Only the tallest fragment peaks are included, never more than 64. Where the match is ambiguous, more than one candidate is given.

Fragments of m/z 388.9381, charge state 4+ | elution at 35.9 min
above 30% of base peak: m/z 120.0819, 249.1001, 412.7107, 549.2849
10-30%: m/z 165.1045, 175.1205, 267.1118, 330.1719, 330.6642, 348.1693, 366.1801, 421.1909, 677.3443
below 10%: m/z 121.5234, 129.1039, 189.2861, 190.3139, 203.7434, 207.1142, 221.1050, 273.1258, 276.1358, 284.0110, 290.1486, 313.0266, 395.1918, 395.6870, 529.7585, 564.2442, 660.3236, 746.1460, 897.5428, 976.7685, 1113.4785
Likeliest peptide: EHVESFFQKMDR
Confidence: 0.99
Also possible: -
PTMs: none | Elemental formula: C68H101N19O21S | Intensity explained: 83% | Species: Homo sapiens | Neutral mass: 1551.723 Da
Fragment annotation:
| m/z | ion |
|---|---|
| 120.0819 | immonium F |
| 549.2849 | y4 |
| 249.1001 | b2-H2O |
| 412.7107 | y6²⁺ |
| 175.1205 | y1 |
| 421.1909 | y3 |
| 267.1118 | b2 |
| 330.6642 | y5-NH3²⁺ |
| 330.1719 | y5-H2O²⁺ |
| 677.3443 | y5 |
| 366.1801 | b3 |
| 348.1693 | b3-H2O |
| 290.1486 | y2 |
| 276.1358 | internal FQ |
| 564.2442 | b5-H2O |
| 529.7585 | y8²⁺ |
| 660.3236 | y5-NH3 |

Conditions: The biological source of the sample is Homo sapiens. The protease used was trypsin. Spectra were acquired by HCD fragmentation.